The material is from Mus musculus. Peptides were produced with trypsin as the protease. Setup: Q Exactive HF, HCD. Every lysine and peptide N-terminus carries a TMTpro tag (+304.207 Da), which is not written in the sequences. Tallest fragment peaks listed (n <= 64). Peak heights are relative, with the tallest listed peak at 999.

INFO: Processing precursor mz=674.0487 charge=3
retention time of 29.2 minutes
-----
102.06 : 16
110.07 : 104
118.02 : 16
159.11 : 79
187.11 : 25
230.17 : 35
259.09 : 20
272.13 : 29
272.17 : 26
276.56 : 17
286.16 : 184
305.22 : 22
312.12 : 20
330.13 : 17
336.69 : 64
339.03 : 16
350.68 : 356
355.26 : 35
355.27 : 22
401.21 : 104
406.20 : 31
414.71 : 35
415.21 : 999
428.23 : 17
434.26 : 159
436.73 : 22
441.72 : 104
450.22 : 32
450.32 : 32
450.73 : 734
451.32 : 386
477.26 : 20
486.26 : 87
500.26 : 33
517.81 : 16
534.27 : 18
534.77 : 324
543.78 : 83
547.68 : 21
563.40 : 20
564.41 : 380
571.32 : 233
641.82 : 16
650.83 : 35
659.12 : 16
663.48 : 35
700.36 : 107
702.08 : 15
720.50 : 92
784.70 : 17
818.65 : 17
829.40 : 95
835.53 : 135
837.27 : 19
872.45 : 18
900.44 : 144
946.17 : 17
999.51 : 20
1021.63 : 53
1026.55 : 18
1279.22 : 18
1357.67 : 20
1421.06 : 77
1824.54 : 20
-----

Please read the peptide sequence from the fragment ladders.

Precursor neutral mass is 2019.124 Da (m/z 674.0487, charge state 3+).

The y series goes from the C-terminus, and its starting value is water plus a proton (19.018):
y1 451.32: +432.30 = K(+304.21)
y2 564.41: +113.09 = L/I
y3 663.48: +99.07 = V
y4 720.50: +57.02 = G
y5 835.53: +115.03 = D
y7 1021.63: +186.10 = a gap (could be S + V, in either order)
Subtract the last y ion from the whole peptide (MH+): 998.50 = residues left unassigned

Stepping through the b ions from the N-terminus, beginning from a proton (1.007):
b1 434.26: +433.25 = E with the terminal +304.21
b2 571.32: +137.06 = H
b3 700.36: +129.04 = E
b4 829.40: +129.04 = E
b5 900.44: +71.04 = A
b6 999.51: +99.07 = V
b? 1357.67: +358.16 = residues left unassigned
What is left from the last b ion to MH+ less water: 644.45 = residues left unassigned

The steps fix EHEEAV[gap 186.10]DGVLK, where a mass stands for residues that they leave open. Mass does not tell L from I, so L stands for either.

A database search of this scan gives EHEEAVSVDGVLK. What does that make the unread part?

SV accounts for the 186.10 gap (calc. 186.100).
The peptide's calculated mass is 2019.113 Da.

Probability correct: 99%
Peak labels:
451.32	y1
564.41	y2
663.48	y3
720.50	y4
835.53	y5
1021.63	y7
434.26	b1
571.32	b2
286.16	b2^2
700.36	b3
350.68	b3^2
829.40	b4
415.21	b4^2
900.44	b5
450.73	b5^2
999.51	b6
500.26	b6^2
543.78	b7^2
650.83	b9^2
1357.67	b10
406.20	b4-H2O^2
441.72	b5-H2O^2
534.77	b7-H2O^2
641.82	b9-H2O^2
872.45	a5
159.11	internal VS-CO
187.11	internal VS
259.09	internal EE
272.13	internal VDG
312.12	internal EEA-H2O
330.13	internal EEA
401.21	internal VSVD
102.06	imm E
110.07	imm H
305.22	intact tag